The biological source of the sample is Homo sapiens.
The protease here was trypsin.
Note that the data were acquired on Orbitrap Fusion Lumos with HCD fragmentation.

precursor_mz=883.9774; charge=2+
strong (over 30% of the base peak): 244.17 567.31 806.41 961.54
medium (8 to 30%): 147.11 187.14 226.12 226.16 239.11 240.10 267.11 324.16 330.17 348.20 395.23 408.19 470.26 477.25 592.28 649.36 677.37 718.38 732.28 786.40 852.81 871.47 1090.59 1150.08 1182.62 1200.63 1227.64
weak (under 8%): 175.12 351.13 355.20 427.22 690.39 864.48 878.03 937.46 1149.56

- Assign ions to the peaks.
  {"147.11": "y1 +K", "244.17": "y2 +P", "470.26": "y4 +PE", "567.31": "y5 +P", "864.48": "y8 +PSL", "961.54": "y9 +P", "1090.59": "y10 +E", "1227.64": "y11 +H", "330.17": "b3 +TID", "427.22": "b4 +P", "677.37": "b6 +IH", "806.41": "b7 +E", "1200.63": "b11", "226.16": "y2-H2O", "355.20": "y3-H2O", "1182.62": "b11-H2O", "187.14": "a2", "649.36": "a6", "239.11": "internal HE-CO", "267.11": "internal HE", "324.16": "internal EPP", "348.20": "internal PIH", "395.23": "internal PPSL", "477.25": "internal PIHE"}

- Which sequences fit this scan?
  1. TIDPIHEPPSLPPEPK: 90%

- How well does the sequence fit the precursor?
  A theoretical m/z of 883.9698 puts the error at +8.6 ppm.

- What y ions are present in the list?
  y1, y2, y4, y5, y8, y9, y10 and y11.